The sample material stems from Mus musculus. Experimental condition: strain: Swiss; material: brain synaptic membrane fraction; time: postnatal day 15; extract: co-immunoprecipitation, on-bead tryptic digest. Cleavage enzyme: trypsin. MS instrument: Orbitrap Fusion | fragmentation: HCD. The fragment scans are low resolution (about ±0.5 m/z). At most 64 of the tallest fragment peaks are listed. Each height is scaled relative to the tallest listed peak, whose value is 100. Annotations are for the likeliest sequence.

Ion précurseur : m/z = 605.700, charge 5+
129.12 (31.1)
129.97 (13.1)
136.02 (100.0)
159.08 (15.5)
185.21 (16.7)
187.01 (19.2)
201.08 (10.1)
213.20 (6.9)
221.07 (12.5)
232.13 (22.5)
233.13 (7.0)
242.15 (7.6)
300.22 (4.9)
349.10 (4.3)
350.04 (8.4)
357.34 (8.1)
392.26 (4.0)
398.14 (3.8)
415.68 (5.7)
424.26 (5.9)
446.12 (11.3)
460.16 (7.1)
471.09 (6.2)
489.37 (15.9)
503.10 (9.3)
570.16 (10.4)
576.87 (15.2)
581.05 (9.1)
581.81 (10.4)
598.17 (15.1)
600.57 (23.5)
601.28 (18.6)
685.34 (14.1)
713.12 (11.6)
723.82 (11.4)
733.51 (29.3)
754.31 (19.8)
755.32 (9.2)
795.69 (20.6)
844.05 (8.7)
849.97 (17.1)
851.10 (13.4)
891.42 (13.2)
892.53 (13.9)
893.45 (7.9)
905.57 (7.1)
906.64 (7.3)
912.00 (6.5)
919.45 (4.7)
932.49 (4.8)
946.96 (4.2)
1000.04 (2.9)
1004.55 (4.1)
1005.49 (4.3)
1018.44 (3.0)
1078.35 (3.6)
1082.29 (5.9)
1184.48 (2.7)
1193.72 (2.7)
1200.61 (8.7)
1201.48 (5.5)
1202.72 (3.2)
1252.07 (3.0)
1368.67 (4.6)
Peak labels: 232.13 y2, 754.31 y6, 891.42 y7, 446.12 y7 2+, 1004.55 y8, 503.10 y8 2+, 1200.61 y10, 1368.67 y12, 733.51 y13 2+, 489.37 y13 3+, 795.69 y21 3+, 912.00 y24 3+, 129.12 b2, 349.10 b4, 685.34 y18 3+ or y12 2+, 849.97 y22 3+ or b23-H2O 3+, 136.02 immonium Y, 755.32 y6 13C, 1201.48 y10 13C
Peptide: AGYGEYSEDVHLHTPPAPVLHFFLDGR
Chance of being right: 99%
Other candidates: none in contention
Mods: none | Matched intensity: 47% | Backbone bonds with an ion: 11 of 26 | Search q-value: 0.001 | Taxon: Mus musculus | Neutral mass: 3023.464 Da